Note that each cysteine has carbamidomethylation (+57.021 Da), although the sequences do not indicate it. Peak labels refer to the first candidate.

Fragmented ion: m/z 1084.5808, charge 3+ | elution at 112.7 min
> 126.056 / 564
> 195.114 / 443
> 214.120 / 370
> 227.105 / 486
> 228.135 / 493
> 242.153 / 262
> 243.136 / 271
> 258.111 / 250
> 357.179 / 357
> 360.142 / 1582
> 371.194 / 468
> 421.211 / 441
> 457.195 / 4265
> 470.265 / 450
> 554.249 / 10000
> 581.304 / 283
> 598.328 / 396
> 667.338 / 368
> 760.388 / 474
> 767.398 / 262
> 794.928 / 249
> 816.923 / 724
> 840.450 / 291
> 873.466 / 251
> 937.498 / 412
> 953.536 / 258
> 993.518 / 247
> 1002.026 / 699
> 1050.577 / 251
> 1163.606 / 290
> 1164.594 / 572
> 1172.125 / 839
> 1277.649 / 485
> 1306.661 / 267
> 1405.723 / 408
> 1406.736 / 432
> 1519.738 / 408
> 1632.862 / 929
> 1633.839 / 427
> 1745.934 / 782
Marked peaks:
| m/z | ion |
|---|---|
| 360.142 | y3 |
| 457.195 | y4 |
| 554.249 | y5 |
| 667.338 | y6 |
| 214.120 | b2 |
| 1164.594 | b10 |
| 1277.649 | b11 |
| 1405.723 | b12 |
| 1519.738 | b13 |
| 760.388 | b13(2+) |
| 1632.862 | b14 |
| 816.923 | b14(2+) |
| 1745.934 | b15 |
| 873.466 | b15(2+) |
| 937.498 | b16(2+) |
| 1002.026 | b17(2+) |
| 1172.125 | b20(2+) |
| 993.518 | b17-NH3(2+) |
| 1163.606 | b20-NH3(2+) |
| 195.114 | int(PP) |
| 227.105 | int(PE) |
| 228.135 | int(NL) |
| 242.153 | int(QL) |
| 243.136 | int(LE) |
| 258.111 | int(QE) |
| 357.179 | int(QDL) |
| 371.194 | int(IQE) |
| 421.211 | int(PPPE) |
| 470.265 | int(ELNL) |
| 1406.736 | b12 13C |
Proposed peptides:
* VNLSQDLEHQLQNIIQELNLEILPPPED, 0.90
Chemical formula: C143H231N37O49 | Protein's organism: Homo sapiens | Peptide ends: one end was not made by the enzyme

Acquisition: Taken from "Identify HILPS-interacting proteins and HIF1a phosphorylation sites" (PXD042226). Organism: Homo sapiens. Digested with trypsin. Acquisition details: instrument Q Exactive, fragmentation HCD.